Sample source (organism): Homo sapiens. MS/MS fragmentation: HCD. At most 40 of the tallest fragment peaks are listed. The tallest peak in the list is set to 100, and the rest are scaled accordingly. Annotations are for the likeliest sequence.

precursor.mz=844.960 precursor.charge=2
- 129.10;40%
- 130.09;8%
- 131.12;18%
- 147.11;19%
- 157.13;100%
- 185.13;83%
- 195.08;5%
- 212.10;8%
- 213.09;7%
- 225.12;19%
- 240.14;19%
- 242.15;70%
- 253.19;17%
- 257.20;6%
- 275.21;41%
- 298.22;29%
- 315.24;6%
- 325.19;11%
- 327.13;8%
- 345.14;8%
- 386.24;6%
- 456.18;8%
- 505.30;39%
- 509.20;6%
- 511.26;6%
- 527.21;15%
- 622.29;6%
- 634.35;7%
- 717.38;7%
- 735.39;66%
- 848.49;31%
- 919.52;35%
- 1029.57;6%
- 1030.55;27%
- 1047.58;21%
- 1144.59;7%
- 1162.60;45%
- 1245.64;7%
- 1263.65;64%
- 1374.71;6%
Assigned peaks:
y1+ +K	147.11
y2+ +K	275.21
y4+ +TE	505.30
y5+ +E	634.35
y6+ +T	735.39
y7+ +L	848.49
y8+ +A	919.52
y9+ +Q	1047.58
y10+ +D	1162.60
y11+ +T	1263.65
b2+ +AI	185.13
b3+ +L	298.22
y1-H2O+	129.10
y1-NH3+	130.09
y2-H2O+	257.20
y3-H2O+	386.24
y6-H2O+	717.38
y9-H2O+	1029.57
y9-NH3+	1030.55
y10-H2O+	1144.59
y11-H2O+	1245.64
a2+	157.13
internal LQ	242.15
internal QTD-H2O	327.13
internal QTD	345.14
Candidates, best first:
1. AILQTDQALTETEKK (confidence 0.99)
Chemical formula: C72H125N19O27
Monoisotopic mass: 1687.8992 Da
Explained intensity: 83%
Backbone bonds with an ion: 12 of 14
Species: Homo sapiens
Order taken from the database: A1-I2, T12-E13